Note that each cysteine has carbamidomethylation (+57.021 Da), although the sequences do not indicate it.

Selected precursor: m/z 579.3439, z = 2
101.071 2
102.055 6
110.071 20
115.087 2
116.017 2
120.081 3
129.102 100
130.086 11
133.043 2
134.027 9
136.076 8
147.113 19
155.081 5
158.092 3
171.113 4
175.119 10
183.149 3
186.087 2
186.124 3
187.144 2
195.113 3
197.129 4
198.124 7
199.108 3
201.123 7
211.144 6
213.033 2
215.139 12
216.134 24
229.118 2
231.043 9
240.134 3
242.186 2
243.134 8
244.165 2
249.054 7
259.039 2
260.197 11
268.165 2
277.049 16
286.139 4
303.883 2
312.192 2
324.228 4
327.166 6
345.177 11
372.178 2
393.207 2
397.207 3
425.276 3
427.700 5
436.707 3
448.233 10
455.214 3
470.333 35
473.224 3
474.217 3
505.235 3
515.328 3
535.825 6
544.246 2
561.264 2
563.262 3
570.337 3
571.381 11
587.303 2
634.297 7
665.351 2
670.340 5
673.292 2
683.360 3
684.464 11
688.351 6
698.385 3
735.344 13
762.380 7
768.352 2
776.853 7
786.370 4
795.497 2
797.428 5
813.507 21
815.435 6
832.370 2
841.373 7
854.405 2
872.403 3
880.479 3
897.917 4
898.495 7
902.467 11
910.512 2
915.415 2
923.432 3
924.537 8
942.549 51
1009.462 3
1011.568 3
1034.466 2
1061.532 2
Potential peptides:
#1 SKEQ(deam)LTPLIK [high]
Formula: C52H92N12O17
Calculated monoisotopic mass: 1156.6703 Da
Precursor error: +2.5 ppm
Intensity explained: 55%
Bonds covered: 9 of 9
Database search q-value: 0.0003
Protein: Apolipoprotein A-II (APOA2, P02652)
Residues: 68-77
Taxon: Homo sapiens
Neutral mass: 1156.673 Da
Fragment assignments: 147.113 (y1), 260.197 (y2), 470.333 (y4), 571.381 (y5), 684.464 (y6), 813.507 (y7), 942.549 (y8), 535.825 (y9 2+), 216.134 (b2), 345.177 (b3), 474.217 (b4), 587.303 (b5), 688.351 (b6), 393.207 (b7 2+), 898.495 (b8), 1011.568 (b9), 129.102 (y1-H2O), 130.086 (y1-NH3), 242.186 (y2-H2O), 795.497 (y7-H2O), 924.537 (y8-H2O), 198.124 (b2-H2O), 199.108 (b2-NH3), 327.166 (b3-H2O), 670.340 (b6-H2O), 880.479 (b8-H2O), 570.337 (p-H2O 2+), 312.192 (LTP internal), 324.228 (PLI internal), 372.178 (EQ(deam)L internal), 425.276 (LTPL internal), 473.224 (EQ(deam)LT internal), 102.055 (Imm-E)

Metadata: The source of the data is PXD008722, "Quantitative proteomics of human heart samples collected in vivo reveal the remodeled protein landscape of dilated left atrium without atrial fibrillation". The sample material stems from Homo sapiens. Sample conditions: material: right atrium biopsy; clinical group: mitral valve regurgitation; fraction: 12. Enzyme: trypsin. These are HCD spectra acquired on Q Exactive.